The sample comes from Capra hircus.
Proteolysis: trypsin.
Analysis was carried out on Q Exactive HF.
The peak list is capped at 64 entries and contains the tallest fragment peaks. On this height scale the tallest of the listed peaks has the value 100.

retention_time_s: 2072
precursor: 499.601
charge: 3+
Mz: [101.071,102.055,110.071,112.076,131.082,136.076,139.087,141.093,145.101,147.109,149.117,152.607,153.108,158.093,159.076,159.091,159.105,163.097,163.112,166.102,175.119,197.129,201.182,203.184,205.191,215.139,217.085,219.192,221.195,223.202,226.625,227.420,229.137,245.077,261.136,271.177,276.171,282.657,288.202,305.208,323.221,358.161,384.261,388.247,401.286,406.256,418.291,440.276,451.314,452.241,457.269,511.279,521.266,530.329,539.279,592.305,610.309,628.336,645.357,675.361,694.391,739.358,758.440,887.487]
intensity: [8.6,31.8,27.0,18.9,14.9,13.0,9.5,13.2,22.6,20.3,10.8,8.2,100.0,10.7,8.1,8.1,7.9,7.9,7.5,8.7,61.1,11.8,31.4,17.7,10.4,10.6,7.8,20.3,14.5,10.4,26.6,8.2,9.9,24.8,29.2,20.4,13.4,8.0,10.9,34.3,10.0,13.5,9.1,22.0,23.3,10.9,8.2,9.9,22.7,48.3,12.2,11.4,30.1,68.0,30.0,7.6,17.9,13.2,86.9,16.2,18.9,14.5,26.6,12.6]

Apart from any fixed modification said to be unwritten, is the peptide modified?
Yes - an iTRAQ 8-plex tag on the N-terminus, oxidation on M1 and deamidation on N6.

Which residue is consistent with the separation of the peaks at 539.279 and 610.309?
A difference of 71.030 is observed; it matches alanine (A), residue mass 71.037.

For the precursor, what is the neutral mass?
It comes to 1495.781 Da, via (m/z − 1.00728) × 3.

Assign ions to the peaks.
{"175.119": "y1 +R", "288.202": "y2 +I", "401.286": "y3 +I", "530.329": "y4 +E", "645.357": "y5 +N(+0.98)", "758.440": "y6 +I", "887.487": "y7 +E", "452.241": "b1 +(+304.21)-M(+15.99)", "539.279": "b2 +S", "610.309": "b3 +A", "739.358": "b4 +E", "158.093": "y1-NH3", "271.177": "y2-NH3", "384.261": "y3-NH3", "628.336": "y5-NH3", "521.266": "b2-H2O", "592.305": "b3-H2O", "675.361": "b4-CH4SO", "511.279": "a2", "358.161": "int. EIN(+0.98)", "102.055": "Imm-E"}

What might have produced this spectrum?
(+304.21)-M(+15.99)SAEIN(+0.98)EIIR [near certain]

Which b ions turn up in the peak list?
b1, b2, b3 and b4.